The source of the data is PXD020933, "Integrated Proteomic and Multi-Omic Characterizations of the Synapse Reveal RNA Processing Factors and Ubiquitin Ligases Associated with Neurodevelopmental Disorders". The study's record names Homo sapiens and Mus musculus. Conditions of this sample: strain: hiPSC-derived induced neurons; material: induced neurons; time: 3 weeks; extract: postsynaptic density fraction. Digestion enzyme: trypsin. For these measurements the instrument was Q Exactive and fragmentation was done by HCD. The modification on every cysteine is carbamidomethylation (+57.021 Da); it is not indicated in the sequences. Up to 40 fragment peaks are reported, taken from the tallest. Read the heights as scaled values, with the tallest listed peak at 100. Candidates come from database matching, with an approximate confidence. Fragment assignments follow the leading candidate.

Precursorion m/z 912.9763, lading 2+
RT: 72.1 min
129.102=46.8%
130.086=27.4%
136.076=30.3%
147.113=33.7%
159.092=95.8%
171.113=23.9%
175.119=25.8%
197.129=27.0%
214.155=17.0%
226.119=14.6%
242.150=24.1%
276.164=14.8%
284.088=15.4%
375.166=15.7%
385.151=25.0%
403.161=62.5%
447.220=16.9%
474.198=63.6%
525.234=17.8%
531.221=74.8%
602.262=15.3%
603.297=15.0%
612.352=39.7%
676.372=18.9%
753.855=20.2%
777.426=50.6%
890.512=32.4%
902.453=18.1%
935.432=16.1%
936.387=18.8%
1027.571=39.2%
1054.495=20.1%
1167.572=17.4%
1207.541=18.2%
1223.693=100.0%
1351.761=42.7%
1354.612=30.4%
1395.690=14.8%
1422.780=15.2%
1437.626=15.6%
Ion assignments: 129.102 is y1-H2O, 130.086 is y1-NH3, 147.113 is y1, 159.092 is immonium W, 171.113 is int LG, 197.129 is int PV, 226.119 is int GAP, 375.166 is a3, 385.151 is b3-H2O, 403.161 is b3, 474.198 is b4, 531.221 is b5, 602.262 is b6, 612.352 is y11²⁺, 676.372 is y13²⁺, 777.426 is y7, 890.512 is y8, 935.432 is b9, 1027.571 is y9, 1223.693 is y11, 1351.761 is y13, 1422.780 is y14
Plausible peptides:
  [Formyl]-TSWAGAPVHLGQGQFLK [85%]
Modified residues: formylation on the N-terminus; Precursor mass error: +3.4 ppm; Explained intensity: 72%; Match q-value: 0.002; Source protein: Nestin (NES, P48681); Order taken from the database: T1-W3, P7-V8, G11-L16